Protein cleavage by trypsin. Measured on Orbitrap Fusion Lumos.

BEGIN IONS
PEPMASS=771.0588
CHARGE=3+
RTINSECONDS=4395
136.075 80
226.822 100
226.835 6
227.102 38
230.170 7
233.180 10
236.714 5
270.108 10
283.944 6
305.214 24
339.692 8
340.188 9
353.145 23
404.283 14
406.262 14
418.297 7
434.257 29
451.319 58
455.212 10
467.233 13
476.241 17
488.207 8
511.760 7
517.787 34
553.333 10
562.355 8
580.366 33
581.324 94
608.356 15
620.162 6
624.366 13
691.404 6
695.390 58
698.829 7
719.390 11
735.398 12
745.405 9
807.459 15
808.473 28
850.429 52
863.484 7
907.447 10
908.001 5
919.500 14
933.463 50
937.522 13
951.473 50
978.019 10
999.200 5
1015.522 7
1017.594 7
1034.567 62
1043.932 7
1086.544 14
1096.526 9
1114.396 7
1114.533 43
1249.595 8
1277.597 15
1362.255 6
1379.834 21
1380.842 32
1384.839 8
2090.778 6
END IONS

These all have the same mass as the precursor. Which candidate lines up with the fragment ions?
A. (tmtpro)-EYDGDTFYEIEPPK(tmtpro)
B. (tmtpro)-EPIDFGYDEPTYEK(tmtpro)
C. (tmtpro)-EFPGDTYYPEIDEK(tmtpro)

Chosen: C ((tmtpro)-EFPGDTYYPEIDEK(tmtpro)).

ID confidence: 99%
Peak identities:
- y1, 451.319
- y2, 580.366
- y3, 695.390
- y4, 808.473
- y5, 937.522
- y6, 1034.567
- y6^2, 517.787
- b1, 434.257
- b2, 581.324
- b4, 735.398
- b5, 850.429
- b6, 951.473
- b7, 1114.533
- b8, 1277.597
- y2-18, 562.355
- y5-18, 919.500
- b6-18, 933.463
- b7-18, 1096.526
- a1, 406.262
- a2, 553.333
- a7, 1086.544
- int(PE), 227.102
- int(PGD), 270.108
- int(PEI), 340.188
- int(PEID), 455.212
- imm(Y), 136.075
- intact tag, 305.214